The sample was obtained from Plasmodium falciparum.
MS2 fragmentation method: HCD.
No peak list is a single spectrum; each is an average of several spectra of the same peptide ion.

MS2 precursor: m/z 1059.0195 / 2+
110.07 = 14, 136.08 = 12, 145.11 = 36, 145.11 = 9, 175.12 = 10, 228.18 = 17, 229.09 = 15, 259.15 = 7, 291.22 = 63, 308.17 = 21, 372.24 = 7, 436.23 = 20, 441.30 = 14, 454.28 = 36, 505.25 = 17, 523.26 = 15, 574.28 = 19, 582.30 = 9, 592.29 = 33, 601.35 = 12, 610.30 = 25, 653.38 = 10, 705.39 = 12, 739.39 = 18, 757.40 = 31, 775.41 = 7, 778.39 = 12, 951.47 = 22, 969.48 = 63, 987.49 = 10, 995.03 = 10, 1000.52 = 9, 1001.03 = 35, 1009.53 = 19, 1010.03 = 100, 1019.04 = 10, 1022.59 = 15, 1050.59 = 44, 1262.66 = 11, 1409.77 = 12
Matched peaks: [(291.22, "y1+ +K[+144.1021]"), (454.28, "y2+ +Y"), (601.35, "y3+ +F"), (308.17, "b1+ +[+144.1021]-Y"), (436.23, "b2+ +Q"), (523.26, "b3+ +S"), (610.30, "b4+ +S"), (778.39, "b6+ +PA"), (1050.59, "b7+ +K[+144.1021]"), (1262.66, "b9+ +PD"), (757.40, "y5-H3PO4+"), (969.48, "y7-H3PO4+"), (1409.77, "y10-H3PO4+"), (705.39, "y10-H3PO4++"), (505.25, "b3-H2O+"), (592.29, "b4-H2O+"), (582.30, "a4+"), (1022.59, "a7+"), (1010.03, "prec-H3PO4++"), (441.30, "internal PAK[+144.1021]"), (653.38, "internal PAK[+144.1021]PD"), (136.08, "immonium Y"), (145.11, "tag ion")]
Assignment: [+144.1021]-YQSSPAK[+144.1021]PDS[+79.9663]SFYK[+144.1021]
How sure: tentative
Other possibilities: [+144.1021]-YQSSPAK[+144.1021]PDSS[+79.9663]FYK[+144.1021] (tentative)
Positional isomers that this scan does not fully resolve.